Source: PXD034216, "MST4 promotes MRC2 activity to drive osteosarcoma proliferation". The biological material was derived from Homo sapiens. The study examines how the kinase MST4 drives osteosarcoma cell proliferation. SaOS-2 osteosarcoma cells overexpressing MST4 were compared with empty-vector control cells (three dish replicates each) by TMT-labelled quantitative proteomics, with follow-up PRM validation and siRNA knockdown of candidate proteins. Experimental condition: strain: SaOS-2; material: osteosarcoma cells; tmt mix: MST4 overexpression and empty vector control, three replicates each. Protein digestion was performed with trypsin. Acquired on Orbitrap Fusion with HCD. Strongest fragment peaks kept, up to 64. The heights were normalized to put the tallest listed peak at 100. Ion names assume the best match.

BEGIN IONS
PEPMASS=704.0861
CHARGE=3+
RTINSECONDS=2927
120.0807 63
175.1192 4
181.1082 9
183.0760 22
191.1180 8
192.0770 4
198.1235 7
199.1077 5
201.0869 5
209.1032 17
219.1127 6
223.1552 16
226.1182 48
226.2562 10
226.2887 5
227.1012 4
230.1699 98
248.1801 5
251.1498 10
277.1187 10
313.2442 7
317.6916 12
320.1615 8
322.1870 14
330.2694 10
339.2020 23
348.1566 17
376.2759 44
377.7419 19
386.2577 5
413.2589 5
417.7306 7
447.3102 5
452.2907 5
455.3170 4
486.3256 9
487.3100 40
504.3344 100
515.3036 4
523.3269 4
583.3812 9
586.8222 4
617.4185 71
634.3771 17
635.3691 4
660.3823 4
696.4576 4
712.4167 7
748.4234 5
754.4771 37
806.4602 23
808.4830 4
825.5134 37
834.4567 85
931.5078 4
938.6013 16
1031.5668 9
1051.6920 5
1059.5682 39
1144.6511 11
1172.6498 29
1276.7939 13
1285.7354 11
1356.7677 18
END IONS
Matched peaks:
  376.2759 y1
  504.3344 y2
  617.4185 y3
  754.4771 y4
  377.7419 y4(2+)
  825.5134 y5
  413.2589 y5(2+)
  938.6013 y6
  1051.6920 y7
  1276.7939 y9
  201.0869 b2
  348.1566 b3
  834.4567 b5
  417.7306 b5(2+)
  931.5078 b6
  1059.5682 b7
  1172.6498 b8
  1285.7354 b9
  1356.7677 b10
  486.3256 y2-18
  487.3100 y2-17
  808.4830 y5-17
  183.0760 b2-18
  320.1615 a3
  806.4602 a5
  1031.5668 a7
  1144.6511 a8
  181.1082 internal AH-28
  191.1180 internal AF-28
  198.1235 internal PQ-28
  209.1032 internal AH
  219.1127 internal AF
  223.1552 internal HI-28
  226.1182 internal PQ
  251.1498 internal HI
  277.1187 internal FE
  322.1870 internal IAH
  339.2020 internal PQI
  455.3170 internal K(tmt)P
  523.3269 internal PQIIA
  634.3771 internal FEK(tmt)
  660.3823 internal PQIIAH
  696.4576 internal K(tmt)PQI
  712.4167 internal EK(tmt)PQ
  120.0807 Imm-F
  230.1699 intact tag
Possible sequences:
1) (ac)-SAFEK(tmt)PQIIAHIQK(tmt), probability 99%
Mods: acetylation on the N-terminus, a TMT 6/10/11-plex tag on K5 and a TMT 6/10/11-plex tag on K14; Formula: C92[13C]8H162N22[15N]2O25; Calculated monoisotopic mass: 2109.2352 Da; Precursor error: +0.6 ppm; Matched intensity: 91%; Backbone bonds with an ion: 11 of 13; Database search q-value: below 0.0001; Protein match: Dynein axonemal assembly factor 10 (DNAAF10, Q96MX6); Taxon: Homo sapiens; Observed mass: 2109.236 Da; Residues the ladder does not order: S1-A2, E4-K5